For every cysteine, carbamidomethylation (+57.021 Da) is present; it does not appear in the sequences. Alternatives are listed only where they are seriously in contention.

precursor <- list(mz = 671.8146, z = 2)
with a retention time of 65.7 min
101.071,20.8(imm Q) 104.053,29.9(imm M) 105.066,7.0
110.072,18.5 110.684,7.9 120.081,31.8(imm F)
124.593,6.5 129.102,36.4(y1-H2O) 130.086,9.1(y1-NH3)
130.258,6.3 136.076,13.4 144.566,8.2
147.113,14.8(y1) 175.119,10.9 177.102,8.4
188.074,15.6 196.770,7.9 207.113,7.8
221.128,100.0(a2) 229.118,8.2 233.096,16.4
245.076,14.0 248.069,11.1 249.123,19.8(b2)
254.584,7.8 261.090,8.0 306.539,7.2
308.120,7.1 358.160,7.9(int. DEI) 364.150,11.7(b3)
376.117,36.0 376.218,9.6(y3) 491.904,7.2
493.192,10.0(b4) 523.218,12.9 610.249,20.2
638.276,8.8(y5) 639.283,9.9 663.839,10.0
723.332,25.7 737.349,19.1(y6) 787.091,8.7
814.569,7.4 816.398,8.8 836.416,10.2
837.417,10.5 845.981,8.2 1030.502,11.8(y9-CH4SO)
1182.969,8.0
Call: TFDEIVM(+15.99)DTQK 99%
Mods: oxidation on M7
Chemical formula: C57H91N13O22S
Theoretical neutral mass: 1341.6122 Da
Error: +1.8 ppm
Intensity explained: 47%
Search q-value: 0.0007
Protein: Protein disulfide-isomerase A4 (PDIA4, E6ZII6)
Precursor neutral mass: 1341.615 Da
Residues whose order the peaks leave open: T1-F2, M7-D8, T9-Q10

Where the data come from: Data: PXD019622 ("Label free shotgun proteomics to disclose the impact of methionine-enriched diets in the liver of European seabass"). Sample organism: Dicentrarchus labrax. The protease here was trypsin. Mass spectrometer: Q Exactive.